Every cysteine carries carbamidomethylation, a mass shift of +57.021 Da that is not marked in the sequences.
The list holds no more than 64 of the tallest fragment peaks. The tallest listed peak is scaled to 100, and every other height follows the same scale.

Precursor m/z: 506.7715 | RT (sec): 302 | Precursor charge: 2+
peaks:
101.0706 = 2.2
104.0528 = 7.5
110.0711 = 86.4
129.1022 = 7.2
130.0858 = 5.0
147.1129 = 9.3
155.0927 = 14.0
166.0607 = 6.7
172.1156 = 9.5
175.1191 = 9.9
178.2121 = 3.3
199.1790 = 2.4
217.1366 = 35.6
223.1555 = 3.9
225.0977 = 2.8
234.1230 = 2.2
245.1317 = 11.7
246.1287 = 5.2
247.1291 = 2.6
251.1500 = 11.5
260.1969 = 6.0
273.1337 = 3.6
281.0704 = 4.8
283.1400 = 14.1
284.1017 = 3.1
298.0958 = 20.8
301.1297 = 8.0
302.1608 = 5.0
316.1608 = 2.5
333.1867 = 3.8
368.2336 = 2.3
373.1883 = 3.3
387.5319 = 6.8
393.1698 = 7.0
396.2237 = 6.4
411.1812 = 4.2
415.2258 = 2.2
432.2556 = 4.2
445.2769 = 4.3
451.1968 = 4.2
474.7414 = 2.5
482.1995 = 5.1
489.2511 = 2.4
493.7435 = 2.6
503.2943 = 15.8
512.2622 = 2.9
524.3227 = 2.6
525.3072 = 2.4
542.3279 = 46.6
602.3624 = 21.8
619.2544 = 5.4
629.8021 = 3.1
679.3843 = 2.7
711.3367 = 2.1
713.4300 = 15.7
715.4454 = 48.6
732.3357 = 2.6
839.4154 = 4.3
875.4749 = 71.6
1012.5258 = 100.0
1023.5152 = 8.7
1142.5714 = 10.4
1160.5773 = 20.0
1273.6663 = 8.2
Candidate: HCLVAVGTR - confident
Modified residues: only the fixed ones; Elemental formula: C42H73N15O12S; Monoisotopic mass: 1011.5284 Da; Explained intensity: 40%; Neutral mass: 1011.528 Da; Residues the ladder does not order: G7-T8
Fragment annotation: 110.0711 imm. H | 175.1191 y1 | 298.0958 b2 | 316.1608 y3-NH3 | 333.1867 y3 | 373.1883 int(CLV) | 393.1698 b3-H2O | 411.1812 b3 | 415.2258 y4-NH3 | 432.2556 y4 | 503.2943 y5 | 602.3624 y6 | 715.4454 y7 | 875.4749 y8
Likely co-fragmented peptide: MLLHSEQHPGQLK, charge 3, m/z 506.60; its peaks: 147.1129 y1 | 245.1317 b2 | 260.1969 y2 | 445.2769 y4 | 542.3279 y5 | 679.3843 y6 | 1023.5152 y9 | 1160.5773 y10 | 1273.6663 y11

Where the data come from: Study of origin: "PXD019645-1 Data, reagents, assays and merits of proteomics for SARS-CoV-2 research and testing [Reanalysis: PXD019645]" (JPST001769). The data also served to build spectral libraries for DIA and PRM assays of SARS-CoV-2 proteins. Protease for the digest: trypsin. The instrument used was Orbitrap Fusion Lumos.